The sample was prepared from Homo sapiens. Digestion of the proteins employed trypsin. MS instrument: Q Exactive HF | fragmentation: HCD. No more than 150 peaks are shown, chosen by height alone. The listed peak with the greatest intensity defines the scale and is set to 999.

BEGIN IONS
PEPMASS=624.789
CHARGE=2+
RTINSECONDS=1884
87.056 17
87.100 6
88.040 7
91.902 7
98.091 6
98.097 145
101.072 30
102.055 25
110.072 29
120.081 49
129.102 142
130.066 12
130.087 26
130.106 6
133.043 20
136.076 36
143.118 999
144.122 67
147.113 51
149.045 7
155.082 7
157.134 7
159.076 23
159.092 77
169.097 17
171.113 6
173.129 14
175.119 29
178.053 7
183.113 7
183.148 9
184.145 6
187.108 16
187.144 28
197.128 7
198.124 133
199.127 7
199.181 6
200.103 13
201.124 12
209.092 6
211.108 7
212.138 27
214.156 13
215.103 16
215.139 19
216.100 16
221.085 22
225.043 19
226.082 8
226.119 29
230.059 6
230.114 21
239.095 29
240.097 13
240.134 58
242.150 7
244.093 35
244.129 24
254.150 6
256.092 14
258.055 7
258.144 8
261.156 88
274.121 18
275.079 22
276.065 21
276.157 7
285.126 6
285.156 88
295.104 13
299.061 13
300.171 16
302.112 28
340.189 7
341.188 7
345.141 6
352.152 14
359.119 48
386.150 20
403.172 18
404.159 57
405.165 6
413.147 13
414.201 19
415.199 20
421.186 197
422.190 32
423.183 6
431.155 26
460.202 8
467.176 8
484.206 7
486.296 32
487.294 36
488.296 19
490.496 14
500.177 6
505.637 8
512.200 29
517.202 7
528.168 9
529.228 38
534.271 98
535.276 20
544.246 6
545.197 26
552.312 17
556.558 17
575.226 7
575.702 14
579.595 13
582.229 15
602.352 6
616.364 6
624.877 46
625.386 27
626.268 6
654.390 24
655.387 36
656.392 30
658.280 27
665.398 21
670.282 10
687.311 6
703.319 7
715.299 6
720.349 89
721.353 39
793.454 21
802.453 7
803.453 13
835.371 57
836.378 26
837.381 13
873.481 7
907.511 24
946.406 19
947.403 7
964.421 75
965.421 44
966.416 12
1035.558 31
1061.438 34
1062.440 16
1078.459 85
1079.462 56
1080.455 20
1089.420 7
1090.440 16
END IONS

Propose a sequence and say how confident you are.
[Carbamidomethyl]-INEDWLC[Carbamidomethyl]NK (fairly confident, 85%); or something unlisted (doubtful, 15%)

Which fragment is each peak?
m/z 87.056: imm N
m/z 88.040: imm D
m/z 102.055: imm E
m/z 129.102: y1-H2O
m/z 130.087: y1-NH3
m/z 130.106: y1-H2O M+1
m/z 133.043: imm C(cam)
m/z 143.118: a1
m/z 144.122: a1 M+1
m/z 147.113: y1
m/z 159.092: imm W
m/z 171.113: b1
m/z 216.100: int(NE-CO)
m/z 226.082: int(NE-H2O)
m/z 244.093: int(NE)
m/z 244.129: y2-NH3
m/z 261.156: y2
m/z 274.121: int(LC[Carbamidomethyl])
m/z 275.079: int(C[Carbamidomethyl]N)
m/z 285.156: b2
m/z 300.171: int(WL)
m/z 302.112: int(DW)
m/z 359.119: int(NED)
m/z 404.159: y3-NH3
m/z 405.165: y3-NH3 M+1
m/z 413.147: int(EDW-H2O)
m/z 414.201: b3
m/z 415.199: int(DWL)
m/z 421.186: y3
m/z 422.190: y3 M+1
m/z 431.155: int(EDW)
m/z 460.202: int(WLC[Carbamidomethyl])
m/z 512.200: b4-NH3
m/z 529.228: b4
m/z 534.271: y4
m/z 535.276: y4 M+1
m/z 545.197: int(NEDW)
m/z 575.226: int(DWLC[Carbamidomethyl])
m/z 687.311: a5
m/z 703.319: y5-NH3
m/z 715.299: b5
m/z 720.349: y5
m/z 721.353: y5 M+1
m/z 835.371: y6
m/z 836.378: y6 M+1
m/z 837.381: y6 M+2
m/z 946.406: y7-H2O
m/z 947.403: y7-H2O M+1
m/z 964.421: y7
m/z 965.421: y7 M+1
m/z 966.416: y7 M+2
m/z 1061.438: y8-NH3
m/z 1062.440: y8-NH3 M+1
m/z 1078.459: y8
m/z 1079.462: y8 M+1